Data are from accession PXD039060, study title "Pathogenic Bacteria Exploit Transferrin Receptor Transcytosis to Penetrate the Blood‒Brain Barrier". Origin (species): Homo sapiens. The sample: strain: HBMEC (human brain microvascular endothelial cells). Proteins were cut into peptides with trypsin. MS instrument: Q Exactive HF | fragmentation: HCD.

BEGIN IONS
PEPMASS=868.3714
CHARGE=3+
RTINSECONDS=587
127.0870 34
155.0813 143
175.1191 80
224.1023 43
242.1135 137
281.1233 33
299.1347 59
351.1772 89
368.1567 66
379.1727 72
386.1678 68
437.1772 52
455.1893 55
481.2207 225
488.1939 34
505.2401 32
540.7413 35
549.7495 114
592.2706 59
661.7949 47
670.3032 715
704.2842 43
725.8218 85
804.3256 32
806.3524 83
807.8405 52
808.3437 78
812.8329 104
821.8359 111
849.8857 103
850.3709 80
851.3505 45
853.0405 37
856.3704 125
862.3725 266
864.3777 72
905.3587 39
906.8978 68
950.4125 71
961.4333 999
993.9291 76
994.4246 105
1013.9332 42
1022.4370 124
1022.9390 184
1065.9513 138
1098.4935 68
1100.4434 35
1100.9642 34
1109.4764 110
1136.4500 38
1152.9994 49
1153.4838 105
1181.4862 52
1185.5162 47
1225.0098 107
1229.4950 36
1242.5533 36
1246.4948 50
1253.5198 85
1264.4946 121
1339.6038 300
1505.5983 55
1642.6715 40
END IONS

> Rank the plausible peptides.
PGSGSSSGSSNSGSQPGSHPGSQSGSGER
Confidence: very strong, 99%
Alternative assignments: none in contention

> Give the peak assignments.
175.12 y1 | 505.24 y5 | 592.27 y6 | 864.38 y9 | 961.43 y10 | 481.22 y10^2+ | 1098.49 y11 | 549.75 y11^2+ | 1185.52 y12 | 1242.55 y13 | 1339.60 y14 | 670.30 y14^2+ | 806.35 y17^2+ | 849.89 y18^2+ | 906.90 y19^2+ | 950.41 y20^2+ | 993.93 y21^2+ | 1022.44 y22^2+ | 1065.95 y23^2+ | 1109.48 y24^2+ | 1153.00 y25^2+ | 1181.49 y26^2+ | 1225.01 y27^2+ | 1253.52 y28^2+ | 155.08 b2 | 242.11 b3 | 299.13 b4 | 386.17 b5 | 704.28 b9 | 905.36 b11 | 1136.45 b14 | 1264.49 b15 | 1505.60 b18 | 1642.67 b19 | 821.84 b19^2+ | 540.74 y11-18^2+ | 661.79 y14-17^2+ | 725.82 y15-17^2+ | 1013.93 y22-17^2+ | 1100.96 y24-17^2+ | 224.10 b3-18 | 281.12 b4-18 | 368.16 b5-18 | 455.19 b6-18 | 1246.49 b15-18 | 812.83 b19-18^2+ | 127.09 a2 | 862.37 p-18^3+ | 379.17 PGSH internal | 994.42 y21^2+ 13C | 1022.94 y22^2+ 13C

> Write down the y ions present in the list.
y1, y5, y6, y9, y10, y11, y12, y13, y14, y17, y18, y19, y20, y21, y22, y23, y24, y25, y26, y27 and y28.

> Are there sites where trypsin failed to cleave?
No missed cleavages.